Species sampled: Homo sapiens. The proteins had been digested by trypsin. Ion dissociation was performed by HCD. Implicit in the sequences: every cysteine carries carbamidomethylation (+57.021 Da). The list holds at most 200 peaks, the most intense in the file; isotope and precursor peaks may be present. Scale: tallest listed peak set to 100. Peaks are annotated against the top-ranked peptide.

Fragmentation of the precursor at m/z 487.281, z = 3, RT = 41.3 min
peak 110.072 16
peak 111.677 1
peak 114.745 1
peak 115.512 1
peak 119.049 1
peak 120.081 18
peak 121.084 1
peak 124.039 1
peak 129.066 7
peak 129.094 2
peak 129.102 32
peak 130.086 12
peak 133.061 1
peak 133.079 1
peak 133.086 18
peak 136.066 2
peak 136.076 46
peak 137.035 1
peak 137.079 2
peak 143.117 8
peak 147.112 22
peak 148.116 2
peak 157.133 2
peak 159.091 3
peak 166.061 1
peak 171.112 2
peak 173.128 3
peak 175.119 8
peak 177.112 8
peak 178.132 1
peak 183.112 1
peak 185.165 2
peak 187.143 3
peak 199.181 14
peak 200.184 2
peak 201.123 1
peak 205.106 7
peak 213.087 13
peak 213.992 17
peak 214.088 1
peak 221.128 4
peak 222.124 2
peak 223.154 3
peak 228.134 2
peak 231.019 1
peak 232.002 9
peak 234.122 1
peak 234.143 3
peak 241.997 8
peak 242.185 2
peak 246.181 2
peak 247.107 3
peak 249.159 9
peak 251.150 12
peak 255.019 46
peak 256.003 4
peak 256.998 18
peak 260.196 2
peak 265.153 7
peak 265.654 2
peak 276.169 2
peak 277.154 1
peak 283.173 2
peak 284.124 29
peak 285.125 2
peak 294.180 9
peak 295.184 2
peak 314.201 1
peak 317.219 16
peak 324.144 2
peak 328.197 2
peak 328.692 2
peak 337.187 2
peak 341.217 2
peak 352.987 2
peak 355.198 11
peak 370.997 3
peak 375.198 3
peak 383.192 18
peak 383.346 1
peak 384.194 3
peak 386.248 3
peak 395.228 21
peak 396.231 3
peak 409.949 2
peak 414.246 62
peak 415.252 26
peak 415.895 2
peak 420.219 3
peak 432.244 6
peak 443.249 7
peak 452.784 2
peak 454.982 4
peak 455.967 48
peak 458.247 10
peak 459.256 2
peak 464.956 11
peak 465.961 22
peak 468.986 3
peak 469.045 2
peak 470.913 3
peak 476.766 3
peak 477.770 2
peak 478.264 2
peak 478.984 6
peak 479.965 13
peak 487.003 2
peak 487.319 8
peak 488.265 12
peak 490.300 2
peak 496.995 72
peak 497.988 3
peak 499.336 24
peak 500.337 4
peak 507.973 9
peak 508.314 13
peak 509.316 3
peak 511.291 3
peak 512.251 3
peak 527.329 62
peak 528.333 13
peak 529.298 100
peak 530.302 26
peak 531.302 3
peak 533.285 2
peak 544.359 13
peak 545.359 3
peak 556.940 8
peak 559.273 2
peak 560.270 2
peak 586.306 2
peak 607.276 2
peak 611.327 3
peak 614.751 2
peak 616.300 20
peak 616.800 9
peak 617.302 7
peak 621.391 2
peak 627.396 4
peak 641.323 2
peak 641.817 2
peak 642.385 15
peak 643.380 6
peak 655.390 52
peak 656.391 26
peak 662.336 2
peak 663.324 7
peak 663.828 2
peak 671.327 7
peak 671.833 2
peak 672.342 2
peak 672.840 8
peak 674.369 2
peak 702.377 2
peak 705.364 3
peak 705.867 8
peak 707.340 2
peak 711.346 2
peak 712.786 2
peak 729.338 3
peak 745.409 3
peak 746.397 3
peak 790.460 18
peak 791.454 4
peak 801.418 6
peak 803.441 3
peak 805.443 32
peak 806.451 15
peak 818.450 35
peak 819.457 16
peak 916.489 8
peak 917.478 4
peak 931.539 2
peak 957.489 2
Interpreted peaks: y1 +K at 147.112, y2 +V at 246.181, y3 +A at 317.219, y4 +D at 432.244, y5 +P at 529.298, y5(2+) at 265.153, y6 +L at 642.385, y7 +Y at 805.443, b4 at 414.246, b5 +L at 527.329, b6 +Q at 655.390, b6(2+) at 328.197, b7 +Y at 818.450, b8 +L at 931.539, y1-18 at 129.102, y1-17 at 130.086, y5-18 at 511.291, y8-18(2+) at 458.247, b7-17 at 801.418, a4 at 386.248, a5 at 499.336, a6 at 627.396, a7 at 790.460, internal-PDA at 284.124, internal-PDAV at 383.192, Y immonium at 136.076, Y immonium iso1 at 137.079, y1 iso1 at 148.116, y5(2+) iso1 at 265.654, internal-PDA iso1 at 285.125, internal-PDAV iso1 at 384.194, b4 iso1 at 415.252, a5 iso1 at 500.337, b5 iso1 at 528.333, y5 iso1 at 530.302, y5 iso2 at 531.302, b6 iso1 at 656.391, y7 iso1 at 806.451, b7 iso1 at 819.457
Sequence: RSLGLQYLPDAVK - very high
Mods: none
Elemental formula: C66H110N18O19
Share of listed intensity explained: 49%
Cleavages seen: 9 of 12
Source protein: Ankyrin repeat and SOCS box protein 8 (ASB8, Q9H765)
Position in protein: 260-272
Order not shown by the fragments: R1-G4